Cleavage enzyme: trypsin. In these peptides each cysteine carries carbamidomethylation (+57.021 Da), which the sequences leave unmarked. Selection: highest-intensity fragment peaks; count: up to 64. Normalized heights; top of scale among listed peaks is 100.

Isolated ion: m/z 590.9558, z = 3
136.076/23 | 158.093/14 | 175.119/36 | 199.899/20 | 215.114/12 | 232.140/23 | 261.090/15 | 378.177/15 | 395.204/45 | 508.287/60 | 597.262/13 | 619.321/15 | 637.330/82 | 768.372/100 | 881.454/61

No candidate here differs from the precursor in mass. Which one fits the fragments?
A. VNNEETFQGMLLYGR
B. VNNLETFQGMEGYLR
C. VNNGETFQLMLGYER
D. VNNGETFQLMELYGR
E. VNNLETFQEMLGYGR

The answer is D. b and y ions matched: 4 for A, 4 for B, 4 for C, 7 for D and 3 for E.

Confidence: 0.99
Fragment annotation:
m/z 136.076: immonium Y
m/z 158.093: y1-NH3
m/z 175.119: y1
m/z 215.114: y2-NH3
m/z 232.140: y2
m/z 261.090: int(ME)
m/z 378.177: y3-NH3
m/z 395.204: y3
m/z 508.287: y4
m/z 597.262: b6-H2O
m/z 619.321: y5-H2O
m/z 637.330: y5
m/z 768.372: y6
m/z 881.454: y7